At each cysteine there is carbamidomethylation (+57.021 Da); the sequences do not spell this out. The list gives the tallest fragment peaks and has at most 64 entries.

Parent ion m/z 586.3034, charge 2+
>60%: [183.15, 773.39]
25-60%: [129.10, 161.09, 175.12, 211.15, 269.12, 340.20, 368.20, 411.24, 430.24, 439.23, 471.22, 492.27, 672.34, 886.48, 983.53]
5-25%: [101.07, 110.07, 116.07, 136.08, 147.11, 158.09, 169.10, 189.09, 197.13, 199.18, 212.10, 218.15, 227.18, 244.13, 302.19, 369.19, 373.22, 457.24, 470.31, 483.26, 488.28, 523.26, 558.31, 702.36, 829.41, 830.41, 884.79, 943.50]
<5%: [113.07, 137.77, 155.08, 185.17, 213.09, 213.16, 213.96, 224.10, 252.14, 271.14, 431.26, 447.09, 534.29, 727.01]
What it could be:
  TSPLTNQGPTR	90%
Mods: none | Explained intensity: 38% | Bonds covered: 8 of 10 | Protein: Hsp70-like protein (NCU00573, Q7SF77) | Position in protein: 96-106 | Taxon: Neurospora crassa | Measured neutral mass: 1170.592 Da | Order not fixed by the main ion series: T1-S2, P9-T10
Peak identities: 101.07 (Q immonium), 158.09 (y1-17), 161.09 (a2), 175.12 (y1), 189.09 (b2), 271.14 (y5-17(2+)), 373.22 (y3), 430.24 (y4), 457.24 (int(LTNQ)), 483.26 (y9-18(2+)), 492.27 (y9(2+)), 558.31 (y5), 672.34 (y6), 773.39 (y7), 886.48 (y8), 983.53 (y9)

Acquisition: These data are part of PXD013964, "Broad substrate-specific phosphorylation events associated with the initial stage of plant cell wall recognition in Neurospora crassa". The analysed material came from Neurospora crassa. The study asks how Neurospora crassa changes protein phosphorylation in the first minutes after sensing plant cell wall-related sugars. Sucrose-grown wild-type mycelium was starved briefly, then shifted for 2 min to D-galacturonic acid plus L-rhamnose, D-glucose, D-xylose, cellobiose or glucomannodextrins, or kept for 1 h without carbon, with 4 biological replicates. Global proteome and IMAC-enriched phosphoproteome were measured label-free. Conditions of this sample: strain: FGSC 2489; genotype: wild type; medium: Vogel's salts, pre-grown on 2% sucrose; treatment: D-xylose; dose: 2 mM; time: 2 minute. Peptides were generated by digestion with trypsin. Instrument | Q Exactive.